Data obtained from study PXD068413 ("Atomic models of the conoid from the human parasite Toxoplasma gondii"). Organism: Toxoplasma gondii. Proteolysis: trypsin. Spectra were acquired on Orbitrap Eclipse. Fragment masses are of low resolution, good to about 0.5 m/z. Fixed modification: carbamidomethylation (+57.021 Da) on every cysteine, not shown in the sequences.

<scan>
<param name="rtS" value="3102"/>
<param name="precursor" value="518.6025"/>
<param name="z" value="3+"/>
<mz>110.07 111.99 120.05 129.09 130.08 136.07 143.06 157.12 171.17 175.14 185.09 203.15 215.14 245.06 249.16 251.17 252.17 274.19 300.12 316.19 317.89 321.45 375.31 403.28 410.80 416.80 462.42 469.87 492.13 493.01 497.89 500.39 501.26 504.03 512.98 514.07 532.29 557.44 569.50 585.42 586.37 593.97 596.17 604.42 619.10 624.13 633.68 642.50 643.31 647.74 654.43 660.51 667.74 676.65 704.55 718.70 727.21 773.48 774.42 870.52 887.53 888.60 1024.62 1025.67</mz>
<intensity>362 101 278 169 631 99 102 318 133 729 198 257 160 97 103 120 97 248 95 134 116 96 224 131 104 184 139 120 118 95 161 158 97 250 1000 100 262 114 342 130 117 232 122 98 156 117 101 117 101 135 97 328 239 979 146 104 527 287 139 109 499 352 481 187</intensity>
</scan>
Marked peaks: 110.07 Imm-H, 157.12 y1-H2O, 175.14 y1, 203.15 b2, 274.19 y2, 300.12 b3-H2O, 403.28 y3, 532.29 y4, 569.50 y9 2+, 619.10 y10 2+, 660.51 y5, 676.65 y11 2+, 727.21 y12 2+, 773.48 y6, 774.42 y6 isotope, 870.52 y7-NH3, 887.53 y7, 888.60 y7 isotope, 1024.62 y8, 1025.67 y8 isotope
Rank 1: TTDVIHNLQEEVR, probability 0.99
Mods: none | Calculated mass: 1552.7845 Da | Mass error: +0.7 ppm | Matched intensity: 48% | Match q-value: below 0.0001 | Protein: Uncharacterized protein (TGME49_244470, S8GFE9) | Organism: Toxoplasma gondii | Neutral mass: 1552.786 Da | Stretches of unproven order: none